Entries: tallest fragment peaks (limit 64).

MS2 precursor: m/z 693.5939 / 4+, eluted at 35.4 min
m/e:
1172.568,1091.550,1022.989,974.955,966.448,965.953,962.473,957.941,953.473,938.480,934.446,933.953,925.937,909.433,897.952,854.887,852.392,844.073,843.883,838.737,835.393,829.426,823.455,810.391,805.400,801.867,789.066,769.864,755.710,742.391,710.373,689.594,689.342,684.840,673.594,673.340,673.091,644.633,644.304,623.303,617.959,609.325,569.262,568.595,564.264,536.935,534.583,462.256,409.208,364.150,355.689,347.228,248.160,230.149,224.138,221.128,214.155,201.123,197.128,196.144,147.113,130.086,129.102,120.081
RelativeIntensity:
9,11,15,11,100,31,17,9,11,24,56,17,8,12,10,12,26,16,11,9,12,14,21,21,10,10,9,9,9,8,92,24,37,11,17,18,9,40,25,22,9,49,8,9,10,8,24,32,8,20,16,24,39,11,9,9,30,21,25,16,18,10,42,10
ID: QLTTM(ox)KEEHYRADTLDITFDVTK (confidence 0.99)
Mods: oxidation on M5 | Chemical formula: C120H191N31O42S | Monoisotopic mass: 2770.3484 Da | Precursor mass error: -0.7 ppm | Matched intensity: 61% | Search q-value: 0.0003
Fragment annotation: 966.448 b16-NH3++ | 710.373 y6 | 609.325 y5 | 129.102 y1-H2O | 248.160 y2 | 689.342 parent-NH3++++ | 462.256 y4 | 965.953 b16-H2O++ | 214.155 a2 | 852.392 b14-NH3++ | 347.228 y3 | 938.480 y8 | 689.594 parent-NH3++++ iso1 | 823.455 y7 | 201.123 internal-VT | 364.150 internal-TFD | 147.113 y1 | 962.473 y16++ | 355.689 y6++ | 844.073 y21+++ | 1022.989 b17-NH3++ | 829.426 y14++ | 953.473 y16-H2O++ | 974.955 b16++ | 230.149 y2-H2O | 120.081 F immonium | 130.086 y1-NH3 | 801.867 b13-NH3++ | 897.952 y15++ | 224.138 b2-H2O

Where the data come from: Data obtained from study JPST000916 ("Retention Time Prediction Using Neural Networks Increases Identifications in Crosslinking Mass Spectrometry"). Sample source (organism): Escherichia coli. Recorded for this sample: material: Fanconi anaemia monoubiquitin ligase complex; extract: SCX fractionation; fraction: SCX 25 to 28. Protease: trypsin. The mass spectrometer was Q Exactive.